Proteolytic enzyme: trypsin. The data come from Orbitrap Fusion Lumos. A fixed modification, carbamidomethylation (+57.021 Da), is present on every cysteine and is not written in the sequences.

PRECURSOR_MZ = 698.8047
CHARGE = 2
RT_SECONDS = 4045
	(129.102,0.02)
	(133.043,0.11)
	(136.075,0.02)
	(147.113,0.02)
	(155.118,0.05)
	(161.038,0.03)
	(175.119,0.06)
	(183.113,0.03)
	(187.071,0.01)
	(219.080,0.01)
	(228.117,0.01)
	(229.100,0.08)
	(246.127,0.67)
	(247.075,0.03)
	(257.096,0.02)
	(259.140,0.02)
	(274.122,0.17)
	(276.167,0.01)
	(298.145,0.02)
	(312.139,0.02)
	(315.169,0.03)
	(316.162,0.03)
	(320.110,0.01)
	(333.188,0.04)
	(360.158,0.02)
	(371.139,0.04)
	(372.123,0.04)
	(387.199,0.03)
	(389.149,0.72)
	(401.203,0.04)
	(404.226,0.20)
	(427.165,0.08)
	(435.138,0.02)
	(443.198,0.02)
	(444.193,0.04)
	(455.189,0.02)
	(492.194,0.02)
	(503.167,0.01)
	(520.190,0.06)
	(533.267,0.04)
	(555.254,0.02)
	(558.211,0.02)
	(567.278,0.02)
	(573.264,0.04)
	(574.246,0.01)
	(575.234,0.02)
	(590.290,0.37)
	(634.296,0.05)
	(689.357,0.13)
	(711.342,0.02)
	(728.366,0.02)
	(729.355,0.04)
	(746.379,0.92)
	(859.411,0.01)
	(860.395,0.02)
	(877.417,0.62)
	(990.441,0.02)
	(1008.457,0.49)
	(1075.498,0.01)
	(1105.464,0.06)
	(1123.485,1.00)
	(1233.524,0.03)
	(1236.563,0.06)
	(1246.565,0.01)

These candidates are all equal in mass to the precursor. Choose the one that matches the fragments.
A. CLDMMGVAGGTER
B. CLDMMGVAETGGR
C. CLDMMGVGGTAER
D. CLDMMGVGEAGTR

Answer: D

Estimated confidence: 99%
Ion assignments: {"133.043": "a1", "175.119": "y1", "187.071": "int GE", "219.080": "int DM-CO", "246.127": "a2", "247.075": "int DM", "259.140": "y2-NH3", "274.122": "b2", "276.167": "y2", "316.162": "y3-NH3", "320.110": "int MMG", "333.188": "y3", "360.158": "int LDM", "371.139": "b3-H2O", "387.199": "y4-NH3", "389.149": "b3", "404.226": "y4", "435.138": "int DMMG", "492.194": "a4", "520.190": "b4", "533.267": "y5", "573.264": "y6-NH3", "590.290": "y6", "689.357": "y7", "728.366": "y8-H2O", "729.355": "y8-NH3", "746.379": "y8", "859.411": "y9-H2O", "860.395": "y9-NH3", "877.417": "y9", "990.441": "y10-H2O", "1008.457": "y10", "1123.485": "y11", "1236.563": "y12"}